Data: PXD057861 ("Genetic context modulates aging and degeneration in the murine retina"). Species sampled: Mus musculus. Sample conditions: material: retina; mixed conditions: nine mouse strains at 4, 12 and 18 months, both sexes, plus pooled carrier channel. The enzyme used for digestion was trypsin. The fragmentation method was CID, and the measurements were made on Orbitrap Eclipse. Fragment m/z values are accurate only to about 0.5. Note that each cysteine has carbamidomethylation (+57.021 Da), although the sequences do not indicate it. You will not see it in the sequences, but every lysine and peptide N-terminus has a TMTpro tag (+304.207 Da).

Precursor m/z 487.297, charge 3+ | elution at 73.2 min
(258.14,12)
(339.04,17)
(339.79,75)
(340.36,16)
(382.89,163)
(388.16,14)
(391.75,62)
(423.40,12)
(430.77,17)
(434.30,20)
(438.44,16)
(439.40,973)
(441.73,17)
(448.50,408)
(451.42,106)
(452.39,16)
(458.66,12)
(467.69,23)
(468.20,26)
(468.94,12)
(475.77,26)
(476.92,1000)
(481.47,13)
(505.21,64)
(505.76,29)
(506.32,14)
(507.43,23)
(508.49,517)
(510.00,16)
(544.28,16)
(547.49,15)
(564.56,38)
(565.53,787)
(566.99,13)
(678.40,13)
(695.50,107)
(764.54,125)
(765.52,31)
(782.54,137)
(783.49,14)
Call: YGGISIGGK
Match probability: 99%
Mods: only the fixed ones
Formula: C54[13C]14H112N12[15N]4O18
Monoisotopic mass: 1458.8692 Da
Intensity explained: 88%
Measured neutral mass: 1458.869 Da
Assigned peaks:
476.92,b7++
439.40,b6-H2O++ or y6++
565.53,y3+
508.49,y2+
448.50,b6++
382.89,b5-H2O++
782.54,b5+
764.54,b5-H2O+
695.50,b4+
451.42,y1+
391.75,b5++
507.43,b2-H2O+
452.39,y1+ isotope
783.49,b5+ isotope